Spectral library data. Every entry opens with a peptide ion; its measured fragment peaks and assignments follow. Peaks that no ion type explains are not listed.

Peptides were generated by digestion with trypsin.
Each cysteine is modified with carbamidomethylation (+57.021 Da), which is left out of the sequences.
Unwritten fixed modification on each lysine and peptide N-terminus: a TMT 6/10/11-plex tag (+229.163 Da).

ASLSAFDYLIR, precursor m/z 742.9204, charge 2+
<peaks>
112.087 | 0.039 <R-NH3 immonium>
120.081 | 0.319 <F immonium>
136.075 | 0.663 <Y immonium>
158.092 | 0.109 <y1-NH3>
173.128 | 0.034 <internal SL-CO>
175.118 | 0.691 <y1>
183.112 | 0.030 <internal SL-H2O>
201.123 | 0.056 <internal SL>
230.169 | 0.976 <tag ion>
249.158 | 0.066 <internal YL-CO>
263.102 | 0.090 <internal FD>
271.175 | 0.173 <y2-NH3>
273.212 | 0.209 <a1>
277.154 | 0.088 <internal YL>
288.202 | 0.075 <y2>
301.206 | 0.224 <b1>
334.138 | 0.035 <internal AFD>
360.243 | 0.065 <a2>
384.256 | 0.047 <y3-NH3>
388.238 | 0.229 <b2>
401.284 | 0.052 <y3>
421.170 | 0.043 <internal SAFD>
473.328 | 0.130 <a3>
501.322 | 0.180 <b3>
547.321 | 0.045 <y4-NH3>
564.349 | 1.000 <y4>
570.342 | 0.068 <b4-H2O>
588.354 | 0.264 <b4>
631.394 | 0.038 <a5>
641.378 | 0.063 <b5-H2O>
659.390 | 0.315 <b5>
679.372 | 0.035 <y5>
806.456 | 0.084 <b6>
897.479 | 0.066 <y7>
921.484 | 0.875 <b7>
984.508 | 0.092 <y8>
1056.546 | 0.050 <a8>
1084.547 | 0.173 <b8>
1097.585 | 0.086 <y9>
1184.628 | 0.138 <y10>
1197.626 | 0.084 <b9>
</peaks>
Match confidence: confident

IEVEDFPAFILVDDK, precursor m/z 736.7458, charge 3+
<peaks>
120.081 | 1.000 <F immonium>
141.102 | 0.107 <internal PA-CO>
169.097 | 0.208 <internal PA>
199.180 | 0.043 <internal IL-CO>
227.175 | 0.029 <internal IL>
230.170 | 0.440 <tag ion>
233.164 | 0.044 <internal FI-CO>
245.076 | 0.026 <internal ED>
261.158 | 0.032 <internal FI>
315.259 | 0.039 <a1>
316.164 | 0.100 <internal FPA>
343.253 | 0.090 <b1>
376.275 | 0.492 <y1>
429.250 | 0.021 <internal PAFI>
444.300 | 0.023 <a2>
472.294 | 0.077 <b2>
491.301 | 0.306 <y2>
571.367 | 0.091 <b3>
606.328 | 0.441 <y3>
700.406 | 0.100 <b4>
705.396 | 0.381 <y4>
797.424 | 0.031 <b5-H2O>
800.463 | 0.023 <y5-H2O>
815.432 | 0.706 <b5>
818.481 | 0.217 <y5>
931.560 | 0.059 <y6>
934.506 | 0.032 <a6>
944.493 | 0.067 <b6-H2O>
962.500 | 0.615 <b6>
1059.556 | 0.033 <b7>
1102.589 | 0.031 <a8>
1130.587 | 0.264 <b8>
1277.660 | 0.085 <b9>
</peaks>
Match confidence: confident

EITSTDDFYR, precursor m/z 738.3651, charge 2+
<peaks>
112.087 | 0.065 <R-NH3 immonium>
120.081 | 0.444 <F immonium>
136.076 | 0.472 <Y immonium>
157.108 | 0.028 <y1-H2O>
158.092 | 0.189 <y1-NH3>
171.076 | 0.020 <internal TS-H2O>
175.119 | 0.722 <y1>
189.087 | 0.032 <internal TS>
215.139 | 0.017 <internal IT>
217.082 | 0.020 <internal TD>
230.170 | 0.507 <tag ion>
231.061 | 0.015 <internal DD>
235.107 | 0.036 <internal DF-CO>
263.102 | 0.037 <internal DF>
283.144 | 0.134 <internal FY-CO>
311.139 | 0.046 <internal FY>
321.155 | 0.246 <y2-NH3>
331.217 | 0.344 <a1>
332.107 | 0.055 <internal TDD>
338.182 | 0.091 <y2>
359.212 | 0.759 <b1>
378.129 | 0.020 <internal DDF>
419.140 | 0.036 <internal STDD>
444.301 | 0.152 <a2>
468.223 | 0.075 <y3-NH3>
472.296 | 0.331 <b2>
485.250 | 1.000 <y3>
545.349 | 0.029 <a3>
555.333 | 0.044 <b3-H2O>
573.344 | 0.240 <b3>
582.267 | 0.017 <y4-H2O>
583.250 | 0.051 <y4-NH3>
600.277 | 0.530 <y4>
632.382 | 0.024 <a4>
642.365 | 0.060 <b4-H2O>
660.376 | 0.128 <b4>
698.278 | 0.019 <y5-NH3>
715.304 | 0.036 <y5>
729.358 | 0.056 <p-H2O 2+>
733.429 | 0.020 <a5>
743.413 | 0.034 <b5-H2O>
761.424 | 0.051 <b5>
816.351 | 0.033 <y6>
858.441 | 0.022 <b6-H2O>
876.450 | 0.213 <b6>
903.383 | 0.065 <y7>
973.466 | 0.037 <b7-H2O>
991.477 | 0.546 <b7>
1004.431 | 0.113 <y8>
1099.502 | 0.018 <y9-H2O>
1110.550 | 0.040 <a8>
1117.514 | 0.131 <y9>
1138.545 | 0.079 <b8>
</peaks>
Match confidence: confident

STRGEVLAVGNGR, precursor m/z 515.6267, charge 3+
<peaks>
112.087 | 0.270 <R-NH3 immonium>
158.092 | 0.417 <y1-NH3>
175.119 | 0.634 <y1>
215.113 | 0.181 <y2-NH3>
230.170 | 0.793 <tag ion>
232.140 | 0.750 <y2>
287.679 | 0.085 <b3 2+>
289.206 | 0.078 <a1>
317.202 | 0.353 <b1>
329.156 | 0.089 <y3-NH3>
380.711 | 0.419 <b5 2+>
386.177 | 0.078 <y4-NH3>
390.254 | 0.186 <a2>
400.239 | 0.160 <b2-H2O>
403.204 | 0.347 <y4>
418.249 | 1.000 <b2>
430.245 | 0.232 <b6 2+>
486.788 | 0.379 <b7 2+>
502.272 | 0.301 <y5>
522.305 | 0.448 <b8 2+>
522.807 | 0.521 <b8 2+ M+1>
557.326 | 0.083 <b3-NH3>
571.840 | 0.118 <b9 2+>
573.309 | 0.470 <y6>
600.352 | 0.196 <b10 2+>
600.851 | 0.250 <b10 2+ M+1>
614.346 | 0.265 <b4-NH3>
686.396 | 0.293 <y7>
743.387 | 0.560 <b5-NH3>
785.461 | 0.122 <y8>
842.458 | 0.245 <b6-NH3>
843.458 | 0.248 <b6-NH3 M+1>
859.476 | 0.135 <b6>
1043.597 | 0.081 <b8>
1044.606 | 0.084 <b8 M+1>
</peaks>
Match confidence: confident